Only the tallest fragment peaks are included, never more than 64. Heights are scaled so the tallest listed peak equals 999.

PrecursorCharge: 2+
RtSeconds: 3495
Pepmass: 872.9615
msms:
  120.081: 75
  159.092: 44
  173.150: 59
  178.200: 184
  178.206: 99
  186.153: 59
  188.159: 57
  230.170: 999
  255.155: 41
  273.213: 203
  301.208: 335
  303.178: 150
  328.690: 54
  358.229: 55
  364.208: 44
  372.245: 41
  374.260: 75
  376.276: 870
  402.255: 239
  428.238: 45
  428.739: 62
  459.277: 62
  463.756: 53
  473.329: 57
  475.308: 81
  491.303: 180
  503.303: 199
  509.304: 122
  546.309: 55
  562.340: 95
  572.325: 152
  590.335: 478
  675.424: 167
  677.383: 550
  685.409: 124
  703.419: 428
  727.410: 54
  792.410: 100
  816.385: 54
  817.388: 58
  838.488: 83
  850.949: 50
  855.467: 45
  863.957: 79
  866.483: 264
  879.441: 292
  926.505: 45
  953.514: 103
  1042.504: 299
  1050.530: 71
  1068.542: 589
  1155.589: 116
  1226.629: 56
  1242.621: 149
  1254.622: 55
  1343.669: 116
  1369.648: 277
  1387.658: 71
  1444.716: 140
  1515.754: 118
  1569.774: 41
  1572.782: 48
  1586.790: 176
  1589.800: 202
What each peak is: {"y1 +K[TMT6plex]": 376.28, "y2 +D": 491.30, "y3 +W": 677.38, "y4 +D": 792.41, "y5 +S": 879.44, "y6 +Y": 1042.50, "y7 +L": 1155.59, "y8 +S": 1242.62, "y9 +T": 1343.67, "y10 +T": 1444.72, "b1 +[TMT6plex]-A": 301.21, "b2 +T": 402.26, "b3 +T": 503.30, "b4 +S": 590.34, "b5 +L": 703.42, "b6 +Y": 866.48, "b7 +S": 953.51, "b8 +D": 1068.54, "b9 +W": 1254.62, "b10 +D": 1369.65, "b4-H2O": 572.33, "b5-H2O": 685.41, "b8-H2O": 1050.53, "a1": 273.21, "a2": 374.26, "a3": 475.31, "a4": 562.34, "a5": 675.42, "a6": 838.49, "a9": 1226.63, "parent-H2O²⁺": 863.96, "Imm-W": 159.09, "whole tag": 230.17}
Best candidate: [TMT6plex]-ATTSLYSDWDK[TMT6plex] (99%)
Elemental formula: C73[13C]8H123N15[15N]2O25
Theoretical neutral mass: 1743.9085 Da
Intensity explained: 77%
Bond coverage: 10 of 10
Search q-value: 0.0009
Protein: Selenium-binding protein 2 (Selenbp2, Q63836)
Protein positions: 401-411
Residues whose order the peaks leave open: none

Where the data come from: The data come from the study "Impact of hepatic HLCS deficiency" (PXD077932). Species sampled: Mus musculus. Experimental condition: run type: fraction series; material: liver; genotype: Hlcs floxed; time: 24 h fasted; tmt mix: eGFP-injected control and iCre-injected Hlcs liver knockout; fraction: 3. The protein sample was treated with trypsin for digestion. How were the spectra acquired? On Orbitrap Fusion Lumos, using HCD.